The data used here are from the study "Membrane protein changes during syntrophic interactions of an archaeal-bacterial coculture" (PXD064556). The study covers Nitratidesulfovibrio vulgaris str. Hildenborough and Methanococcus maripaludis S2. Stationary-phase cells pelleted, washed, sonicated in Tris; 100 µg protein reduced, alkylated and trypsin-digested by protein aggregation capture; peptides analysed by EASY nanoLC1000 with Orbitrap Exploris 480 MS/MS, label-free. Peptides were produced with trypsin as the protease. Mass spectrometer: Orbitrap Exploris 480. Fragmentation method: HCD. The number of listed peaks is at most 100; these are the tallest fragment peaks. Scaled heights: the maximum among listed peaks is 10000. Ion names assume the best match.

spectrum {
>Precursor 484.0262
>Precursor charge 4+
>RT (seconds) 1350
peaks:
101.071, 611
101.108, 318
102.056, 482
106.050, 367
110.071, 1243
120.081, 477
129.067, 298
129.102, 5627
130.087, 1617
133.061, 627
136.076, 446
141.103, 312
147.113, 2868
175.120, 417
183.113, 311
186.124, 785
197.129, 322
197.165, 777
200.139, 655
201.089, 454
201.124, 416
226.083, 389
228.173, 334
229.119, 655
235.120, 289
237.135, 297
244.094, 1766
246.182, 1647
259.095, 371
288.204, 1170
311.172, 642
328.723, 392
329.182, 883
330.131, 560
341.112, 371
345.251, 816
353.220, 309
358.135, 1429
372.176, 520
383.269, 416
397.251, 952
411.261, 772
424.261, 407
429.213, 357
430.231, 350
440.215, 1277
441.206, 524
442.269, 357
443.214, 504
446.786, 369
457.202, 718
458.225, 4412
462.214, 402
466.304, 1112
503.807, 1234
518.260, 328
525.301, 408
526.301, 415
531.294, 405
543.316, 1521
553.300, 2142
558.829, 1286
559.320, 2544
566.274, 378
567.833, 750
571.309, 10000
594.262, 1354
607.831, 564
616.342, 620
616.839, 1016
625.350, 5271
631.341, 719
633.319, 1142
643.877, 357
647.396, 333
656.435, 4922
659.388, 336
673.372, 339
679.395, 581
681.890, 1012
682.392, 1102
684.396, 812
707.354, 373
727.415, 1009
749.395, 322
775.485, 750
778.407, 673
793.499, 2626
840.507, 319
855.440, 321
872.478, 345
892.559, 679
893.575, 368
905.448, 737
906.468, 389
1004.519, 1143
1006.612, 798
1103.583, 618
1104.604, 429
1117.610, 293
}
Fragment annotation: 147.113 [y1 +K] | 246.182 [y2 +V] | 345.251 [y3 +V] | 656.435 [y6 +PTI] | 328.723 [y6++] | 793.499 [y7 +H] | 397.251 [y7++] | 892.559 [y8 +V] | 446.786 [y8++] | 1006.612 [y9 +N] | 503.807 [y9++] | 567.833 [y10++ +Q] | 625.350 [y11++ +D] | 681.890 [y12++ +L] | 200.139 [b2 +KA] | 329.182 [b3 +E] | 458.225 [b4 +E] | 571.309 [b5 +L] | 684.396 [b6 +L] | 129.102 [y1-H2O] | 130.087 [y1-NH3] | 228.173 [y2-H2O] | 775.485 [y7-H2O] | 558.829 [y10-H2O++] | 559.320 [y10-NH3++] | 616.342 [y11-H2O++] | 616.839 [y11-NH3++] | 673.372 [y12-NH3++] | 183.113 [b2-NH3] | 311.172 [b3-H2O] | 440.215 [b4-H2O] | 441.206 [b4-NH3] | 553.300 [b5-H2O] | 101.108 [a1] | 430.231 [a4] | 543.316 [a5] | 201.089 [AE internal] | 201.124 [LD-CO internal] | 229.119 [LD internal] | 235.120 [HP internal] | 237.135 [VH internal] | 244.094 [DQ internal] | 259.095 [EE internal] | 330.131 [AEE internal] | 358.135 [DQN internal] | 372.176 [EEL internal] | 411.261 [PTIV internal] | 443.214 [AEEL internal] | 457.202 [DQNV internal] | 101.071 [Imm-Q] | 102.056 [Imm-E] | 110.071 [Imm-H] | 682.392 [y12++ 13C]
Best hit: KAEELLDQNVHPTIVVK
Estimated probability: 0.99
Mods: none; Theoretical neutral mass: 1932.0680 Da; Backbone bonds with an ion: 13 of 16; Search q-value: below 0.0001; Residues the ladder does not order: K1-A2, P12-I14